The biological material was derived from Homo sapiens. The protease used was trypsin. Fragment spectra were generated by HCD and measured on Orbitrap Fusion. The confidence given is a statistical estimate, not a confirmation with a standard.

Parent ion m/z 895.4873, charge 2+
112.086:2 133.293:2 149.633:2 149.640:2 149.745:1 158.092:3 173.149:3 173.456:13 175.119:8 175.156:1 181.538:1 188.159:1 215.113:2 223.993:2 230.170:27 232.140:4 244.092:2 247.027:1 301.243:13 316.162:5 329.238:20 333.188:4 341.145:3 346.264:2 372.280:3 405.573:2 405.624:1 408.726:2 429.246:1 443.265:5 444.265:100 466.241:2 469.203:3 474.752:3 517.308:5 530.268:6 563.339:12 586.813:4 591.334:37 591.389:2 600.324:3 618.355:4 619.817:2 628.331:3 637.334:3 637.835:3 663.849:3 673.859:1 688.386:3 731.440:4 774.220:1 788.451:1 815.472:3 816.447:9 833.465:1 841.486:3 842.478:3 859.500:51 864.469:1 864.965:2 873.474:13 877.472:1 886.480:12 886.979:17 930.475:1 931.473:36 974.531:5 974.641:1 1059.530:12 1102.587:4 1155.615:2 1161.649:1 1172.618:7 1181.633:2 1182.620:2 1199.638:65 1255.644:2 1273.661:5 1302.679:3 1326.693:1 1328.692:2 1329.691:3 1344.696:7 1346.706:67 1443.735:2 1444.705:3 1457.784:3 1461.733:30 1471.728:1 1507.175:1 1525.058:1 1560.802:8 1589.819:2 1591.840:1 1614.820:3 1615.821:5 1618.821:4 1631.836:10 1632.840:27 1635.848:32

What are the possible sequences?
(+229.16)-VDFPQDQLTALTGR
Confidence: 99%

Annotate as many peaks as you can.
m/z 112.09: R-17 immonium
m/z 158.09: y1-17
m/z 175.12: y1
m/z 215.11: y2-17
m/z 230.17: whole tag
m/z 232.14: y2
m/z 244.09: int(QD)
m/z 301.24: a1
m/z 316.16: y3-17
m/z 329.24: b1
m/z 333.19: y3
m/z 341.15: int(PQD)
m/z 429.25: y4-17
m/z 444.27: b2
m/z 469.20: int(PQDQ)
m/z 517.31: y5
m/z 563.34: a3
m/z 591.33: b3
m/z 600.32: y11(2+)
m/z 618.36: y6
m/z 673.86: y12(2+)
m/z 688.39: b4
m/z 731.44: y7
m/z 788.45: a5
m/z 816.45: b5
m/z 841.49: y8-18
m/z 842.48: y8-17
m/z 859.50: y8
m/z 886.48: parent-18(2+)
m/z 886.98: parent-17(2+)
m/z 931.47: b6
m/z 974.53: y9
m/z 1059.53: b7
m/z 1102.59: y10
m/z 1172.62: b8
m/z 1181.63: y11-18
m/z 1182.62: y11-17
m/z 1199.64: y11
m/z 1255.64: b9-18
m/z 1273.66: b9
m/z 1326.69: b10-18
m/z 1328.69: y12-18
m/z 1329.69: y12-17
m/z 1344.70: b10
m/z 1346.71: y12
m/z 1443.74: y13-18
m/z 1444.71: y13-17
m/z 1457.78: b11
m/z 1461.73: y13

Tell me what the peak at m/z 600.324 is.
m/z 600.324 is identified as y11(2+), representing the last 11 residues (PQDQLTALTGR), charge 2+.

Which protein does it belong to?
Malate dehydrogenase, mitochondrial (MDH2, P40926), residues 216 to 229.

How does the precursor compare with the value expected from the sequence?
By calculation the m/z is 895.4859, which means an error of +1.5 ppm.

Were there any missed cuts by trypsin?
No missed cleavages.